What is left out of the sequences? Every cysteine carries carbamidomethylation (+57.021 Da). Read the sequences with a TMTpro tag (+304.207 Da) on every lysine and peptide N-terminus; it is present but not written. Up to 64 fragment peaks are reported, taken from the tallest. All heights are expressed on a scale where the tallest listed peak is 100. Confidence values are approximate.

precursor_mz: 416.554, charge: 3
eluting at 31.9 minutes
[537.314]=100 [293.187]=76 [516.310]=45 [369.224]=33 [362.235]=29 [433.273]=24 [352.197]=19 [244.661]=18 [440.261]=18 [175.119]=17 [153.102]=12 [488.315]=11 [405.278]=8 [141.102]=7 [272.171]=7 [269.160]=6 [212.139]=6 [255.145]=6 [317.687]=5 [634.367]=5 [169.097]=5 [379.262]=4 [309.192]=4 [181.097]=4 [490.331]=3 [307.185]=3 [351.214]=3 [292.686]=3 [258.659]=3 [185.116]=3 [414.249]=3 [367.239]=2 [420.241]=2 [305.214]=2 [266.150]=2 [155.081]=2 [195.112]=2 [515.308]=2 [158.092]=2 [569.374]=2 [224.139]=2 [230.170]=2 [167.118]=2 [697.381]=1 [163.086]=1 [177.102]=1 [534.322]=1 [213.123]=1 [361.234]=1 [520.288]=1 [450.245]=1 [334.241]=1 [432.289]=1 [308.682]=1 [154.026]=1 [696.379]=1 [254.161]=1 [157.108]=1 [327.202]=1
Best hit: GAT(ph)PPAPPR
Probability: 99%
Mods: phosphorylation on T3
Chemical formula: C46[13C]7H88N13[15N]2O17P
Calculated monoisotopic mass: 1246.6396 Da
Backbone bonds with an ion: 8 of 8
Protein: Sterile alpha motif domain-containing protein 1 (SAMD1, Q6SPF0)
Protein's organism: Homo sapiens
Measured neutral mass: 1246.640 Da
Order not fixed by the main ion series: none
Annotation:
y1: 175.12
y2: 272.17
y3: 369.22
y3++: 185.12
y4: 440.26
y5: 537.31
y5++: 269.16
y6: 634.37
y6++: 317.69
b1: 362.24
b2: 433.27
y1-H2O: 157.11
y1-NH3: 158.09
y2-H2O: 254.16
y2-NH3: 255.15
y3-H2O: 351.21
y3-NH3: 352.20
y5-NH3: 520.29
b3-H3PO4: 516.31
a1: 334.24
a2: 405.28
int PA-CO: 141.10
int PP-CO: 167.12
int PA: 169.10
int PP: 195.11
int PPA: 266.15
cleaved tag: 305.21

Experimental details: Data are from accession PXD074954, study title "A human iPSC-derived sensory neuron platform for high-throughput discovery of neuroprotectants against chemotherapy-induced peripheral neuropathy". The sample comes from Homo sapiens. Conditions of this sample: run type: fraction series; extract: Fe-NTA phosphopeptide enrichment; fraction: 9. The protease used was trypsin. Run on Orbitrap Ascend, fragmented with HCD.